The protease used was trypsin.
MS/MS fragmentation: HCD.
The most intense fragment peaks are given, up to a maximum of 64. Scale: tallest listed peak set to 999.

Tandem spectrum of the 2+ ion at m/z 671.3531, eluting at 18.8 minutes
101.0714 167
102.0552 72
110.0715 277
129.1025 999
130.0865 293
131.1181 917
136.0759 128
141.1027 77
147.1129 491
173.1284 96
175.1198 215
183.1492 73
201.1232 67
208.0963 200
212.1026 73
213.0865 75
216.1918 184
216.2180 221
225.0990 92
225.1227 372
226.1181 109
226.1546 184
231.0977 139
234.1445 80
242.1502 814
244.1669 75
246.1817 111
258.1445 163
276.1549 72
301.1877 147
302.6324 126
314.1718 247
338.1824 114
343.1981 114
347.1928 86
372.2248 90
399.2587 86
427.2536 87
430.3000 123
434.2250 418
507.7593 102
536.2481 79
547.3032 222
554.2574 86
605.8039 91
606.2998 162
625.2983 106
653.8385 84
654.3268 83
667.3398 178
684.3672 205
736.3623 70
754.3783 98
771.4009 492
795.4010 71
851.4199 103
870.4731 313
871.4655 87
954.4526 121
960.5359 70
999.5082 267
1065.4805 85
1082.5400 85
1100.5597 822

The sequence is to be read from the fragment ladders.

Charge 2+ and m/z 671.3531 put the neutral mass of the precursor at 1340.692 Da.

y series from the C-terminal end, starting value H2O + H+ (19.018):
y1 147.1129: +128.0951 = K
y2 276.1549: +129.0420 = E
y3 347.1928: +71.0379 = A
y4 434.2250: +87.0322 = S
y6 684.3672: +250.1422 = possibly H + L/I (order not shown)
y7 771.4009: +87.0337 = S
y8 870.4731: +99.0722 = V
y9 999.5082: +129.0351 = E
y10 1100.5597: +101.0515 = T
Subtract the last y ion from the whole peptide (MH+): 241.14 = possibly L/I + Q (order not shown)

The b-ion series, read from the N-terminus, with a start of 1.007 (one proton):
b2 242.1502: +241.1429 = possibly L/I + Q (order not shown)
b3 343.1981: +101.0479 = T
b? 795.4010: +452.2029 = an open gap

The complement of y 684.3672 lies 137.06 from b 795.4010: H
The complement of y 434.2250 lies 113.08 from b 795.4010: L/I

Partial sequence: [241.1429]TEVSHLSAEK. L = Leu or Ile.

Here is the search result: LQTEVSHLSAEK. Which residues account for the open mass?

241.1429: LQ, 241.143 by calculation
The peptide's calculated mass is 1340.694 Da.

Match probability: 0.99
What each peak is:
129.1025: y1-H2O
1100.5597: y10
242.1502: b2
771.4009: y7
147.1129: y1
434.2250: y4
225.1227: b2-NH3
870.4731: y8
130.0865: y1-NH3
110.0715: imm(H)
999.5082: y9
684.3672: y6
667.3398: y6-NH3
101.0714: imm(Q)
258.1445: y2-H2O
606.2998: y11-NH3^2+
231.0977: int TE
338.1824: int SHL
343.1981: b3
754.3783: y7-NH3
173.1284: int LS-CO
225.0990: int SH
605.8039: y11-H2O^2+
347.1928: y3
1082.5400: y10-H2O
213.0865: int TE-H2O
276.1549: y2
102.0552: imm(E)
795.4010: b7
201.1232: int LS